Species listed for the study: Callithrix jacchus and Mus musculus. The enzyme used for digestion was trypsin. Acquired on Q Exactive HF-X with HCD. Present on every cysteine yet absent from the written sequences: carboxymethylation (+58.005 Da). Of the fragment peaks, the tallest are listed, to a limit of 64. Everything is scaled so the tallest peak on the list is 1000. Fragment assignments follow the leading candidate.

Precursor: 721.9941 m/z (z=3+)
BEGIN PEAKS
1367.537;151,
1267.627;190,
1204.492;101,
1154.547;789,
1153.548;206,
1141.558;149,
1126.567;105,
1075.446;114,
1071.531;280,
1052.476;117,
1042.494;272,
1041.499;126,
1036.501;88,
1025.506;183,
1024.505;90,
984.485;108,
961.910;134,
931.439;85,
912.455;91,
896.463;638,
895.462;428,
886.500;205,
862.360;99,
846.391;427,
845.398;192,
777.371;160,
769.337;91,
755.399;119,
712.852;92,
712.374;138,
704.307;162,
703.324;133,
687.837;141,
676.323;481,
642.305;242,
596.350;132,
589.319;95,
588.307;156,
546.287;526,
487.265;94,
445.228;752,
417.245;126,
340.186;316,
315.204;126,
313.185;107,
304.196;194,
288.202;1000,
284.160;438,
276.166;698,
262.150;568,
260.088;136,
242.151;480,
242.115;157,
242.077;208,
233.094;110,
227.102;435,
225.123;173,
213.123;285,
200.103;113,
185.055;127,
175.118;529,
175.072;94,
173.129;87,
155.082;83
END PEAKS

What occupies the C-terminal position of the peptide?
Arginine (R).

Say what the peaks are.
175.118 (y1); 276.166 (y2); 676.323 (y6); 777.371 (y7); 1075.446 (y9); 1204.492 (y10); 1367.537 (y11); 769.337 (y13^2); 862.360 (y15^2); 961.910 (y17^2); 242.151 (b2); 313.185 (b3); 225.123 (b2-NH3)

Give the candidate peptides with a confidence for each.
#1 LQAQDAGIYECHTPSTDTR, 0.99

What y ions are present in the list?
y1, y2, y6, y7, y9, y10, y11, y13, y15 and y17.

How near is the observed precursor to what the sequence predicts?
The mass error is +3.1 ppm, as the calculated m/z is 721.9919.